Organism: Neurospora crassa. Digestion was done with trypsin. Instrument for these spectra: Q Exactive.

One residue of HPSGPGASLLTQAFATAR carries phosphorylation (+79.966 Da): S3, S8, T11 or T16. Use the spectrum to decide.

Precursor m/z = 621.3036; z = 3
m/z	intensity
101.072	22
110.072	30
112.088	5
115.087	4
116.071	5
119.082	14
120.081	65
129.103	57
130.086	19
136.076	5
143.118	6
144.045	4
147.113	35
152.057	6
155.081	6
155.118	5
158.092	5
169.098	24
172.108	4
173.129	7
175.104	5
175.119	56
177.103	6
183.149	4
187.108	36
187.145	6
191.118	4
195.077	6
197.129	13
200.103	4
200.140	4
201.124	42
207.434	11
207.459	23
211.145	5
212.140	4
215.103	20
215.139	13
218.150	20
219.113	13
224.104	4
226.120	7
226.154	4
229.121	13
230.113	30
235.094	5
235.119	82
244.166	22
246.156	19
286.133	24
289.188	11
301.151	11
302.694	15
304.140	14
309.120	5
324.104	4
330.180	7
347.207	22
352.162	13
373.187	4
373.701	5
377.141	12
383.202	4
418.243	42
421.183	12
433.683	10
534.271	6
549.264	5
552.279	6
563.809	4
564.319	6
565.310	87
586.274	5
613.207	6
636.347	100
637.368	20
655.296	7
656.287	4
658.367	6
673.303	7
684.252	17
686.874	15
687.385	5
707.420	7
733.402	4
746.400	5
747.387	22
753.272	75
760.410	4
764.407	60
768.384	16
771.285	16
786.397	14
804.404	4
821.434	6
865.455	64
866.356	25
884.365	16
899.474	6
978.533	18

S3 carries the modification: HPS[+79.9663]GPGASLLTQAFATAR. S3 fits b6 at 613.207 and b7 at 684.252; the alternative, S8, fails to. Ion(s) b7 at 684.252, y8 at 865.455 and y9 at 978.533: match for S3, no match for T11. Judged by y5 at 565.310, y6 at 636.347 and y8 at 865.455, the fit is to S3 and not to T16.

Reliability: 0.99
Ion assignments:
* 101.072 = Q immonium
* 110.072 = H immonium
* 112.088 = R-17 immonium
* 120.081 = F immonium
* 155.081 = internal-GP
* 158.092 = y1-17
* 172.108 = internal-QA-28
* 173.129 = internal-SL-28
* 175.119 = y1
* 187.145 = internal-LT-28
* 191.118 = internal-AF-28
* 197.129 = internal-LT-18
* 200.103 = internal-QA
* 201.124 = internal-SL
* 215.139 = internal-LT
* 219.113 = internal-AF
* 226.120 = internal-PGA
* 230.113 = internal-TQ
* 235.119 = b2
* 246.156 = y2
* 301.151 = internal-TQA
* 304.140 = b3-98
* 330.180 = y3-17
* 347.207 = y3
* 373.701 = y7-18^2
* 377.141 = b8-18^2
* 418.243 = y4
* 433.683 = b9-18^2
* 565.310 = y5
* 586.274 = b7-98
* 613.207 = b6
* 636.347 = y6
* 673.303 = b8-98
* 684.252 = b7
* 746.400 = y7-18
* 747.387 = y7-17
* 753.272 = b8-18
* 764.407 = y7
* 771.285 = b8
* 786.397 = b9-98
* 865.455 = y8
* 866.356 = b9-18
* 884.365 = b9
* 899.474 = b10-98
* 978.533 = y9